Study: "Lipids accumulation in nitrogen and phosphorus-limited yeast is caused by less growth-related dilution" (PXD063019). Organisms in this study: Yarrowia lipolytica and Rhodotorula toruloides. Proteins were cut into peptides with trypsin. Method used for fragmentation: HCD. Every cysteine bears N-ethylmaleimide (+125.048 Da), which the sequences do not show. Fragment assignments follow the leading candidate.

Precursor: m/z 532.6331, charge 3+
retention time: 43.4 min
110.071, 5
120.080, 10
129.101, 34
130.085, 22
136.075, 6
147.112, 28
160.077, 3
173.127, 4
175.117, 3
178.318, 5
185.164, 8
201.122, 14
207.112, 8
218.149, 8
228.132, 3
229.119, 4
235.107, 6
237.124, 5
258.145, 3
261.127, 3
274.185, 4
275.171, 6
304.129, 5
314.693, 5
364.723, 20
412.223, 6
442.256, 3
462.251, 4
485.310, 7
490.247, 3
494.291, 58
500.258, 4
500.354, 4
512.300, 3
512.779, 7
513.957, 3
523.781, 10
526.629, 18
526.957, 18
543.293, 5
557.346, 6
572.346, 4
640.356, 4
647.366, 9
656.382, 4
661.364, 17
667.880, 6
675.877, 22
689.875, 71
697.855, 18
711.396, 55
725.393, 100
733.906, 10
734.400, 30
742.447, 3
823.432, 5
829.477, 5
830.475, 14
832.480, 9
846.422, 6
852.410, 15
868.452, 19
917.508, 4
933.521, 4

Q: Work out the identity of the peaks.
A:
ion	m/z
y1-H2O	129.10
y1-NH3	130.09
y1	147.11
a2	201.12
y2	218.15
b2	229.12
y3-NH3	258.15
y3	275.17
y7++	364.72
y9-NH3++	462.25
y5	485.31
y14+++	494.29
b9++	512.78
p-H2O+++	526.63
p-NH3+++	526.96
b5	543.29
y6	572.35
y12-NH3++	640.36
b12++	661.36
y13-NH3++	675.88
b13++	689.88
b14++	725.39
b8	868.45

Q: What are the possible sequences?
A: DLARSLPDRSPLGAK, 99%